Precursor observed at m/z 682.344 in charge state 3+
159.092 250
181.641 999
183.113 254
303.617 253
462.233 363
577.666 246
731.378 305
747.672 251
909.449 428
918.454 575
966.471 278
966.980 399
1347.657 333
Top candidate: LNDEILDWKDIIDWEK
Est. probability: 0.90
Elemental formula: C94H141N21O30; Calculated mass: 2044.0153 Da; Share of listed intensity explained: 53%; Cleavages seen: 5 of 15; Protein match: Putative uncharacterized protein YLR173W (YLR173W, Q06247); Organism: Saccharomyces cerevisiae; Order not fixed by the main ion series: D3-L6, D7-K9, D10-D13, W14-K16
Interpreted peaks:
mz,ion
159.092,immonium W
462.233,y3
909.449,y14^2
918.454,y7
966.471,y15^2
966.980,y15^2 isotope
1347.657,y10

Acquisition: Species: Saccharomyces cerevisiae. Recorded for this sample: strain: BY4741; material: isolated vacuoles; genotype: wild type; time: stationary phase. Peptides were produced with trypsin as the protease. The spectra come from Orbitrap Eclipse, and fragmentation was by HCD.